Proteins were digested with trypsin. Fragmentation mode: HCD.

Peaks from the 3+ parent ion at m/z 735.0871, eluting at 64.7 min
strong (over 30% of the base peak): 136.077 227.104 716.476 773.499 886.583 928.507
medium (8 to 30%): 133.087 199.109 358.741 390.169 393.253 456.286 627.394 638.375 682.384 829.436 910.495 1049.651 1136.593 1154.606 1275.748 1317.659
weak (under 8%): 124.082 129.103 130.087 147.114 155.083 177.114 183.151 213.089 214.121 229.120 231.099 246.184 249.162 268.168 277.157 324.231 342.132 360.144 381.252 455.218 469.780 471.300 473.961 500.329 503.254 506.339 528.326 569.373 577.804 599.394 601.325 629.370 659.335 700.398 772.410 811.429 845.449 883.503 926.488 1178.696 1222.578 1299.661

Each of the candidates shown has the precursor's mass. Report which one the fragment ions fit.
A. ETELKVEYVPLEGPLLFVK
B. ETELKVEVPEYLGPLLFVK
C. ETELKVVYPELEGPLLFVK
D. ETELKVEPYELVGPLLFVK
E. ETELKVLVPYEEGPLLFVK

Option B.

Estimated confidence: 99%
Fragment assignments: 129.103 = y1-18, 130.087 = y1-17, 136.077 = imm Y, 147.114 = y1, 155.083 = int GP, 199.109 = int PE-28, 213.089 = b2-18, 227.104 = int PE, 229.120 = int VE, 231.099 = b2, 246.184 = y2, 249.162 = int YL-28, 268.168 = int LGP, 277.157 = int YL, 324.231 = int PLL, 342.132 = b3-18, 358.741 = y6^2, 360.144 = b3, 381.252 = int LGPL, 390.169 = int PEY, 393.253 = y3, 455.218 = b4-18, 456.286 = int KVEV, 471.300 = int PLLF, 503.254 = int PEYL, 506.339 = y4, 577.804 = b10^2, 601.325 = b5, 629.370 = y11-18^2, 638.375 = y11^2, 659.335 = b11^2, 682.384 = b6-18, 700.398 = b6, 716.476 = y6, 773.499 = y7, 811.429 = b7-18, 829.436 = b7, 886.583 = y8, 910.495 = b8-18, 928.507 = b8, 1049.651 = y9, 1136.593 = b10-18, 1154.606 = b10, 1178.696 = y10, 1275.748 = y11, 1299.661 = b11-18, 1317.659 = b11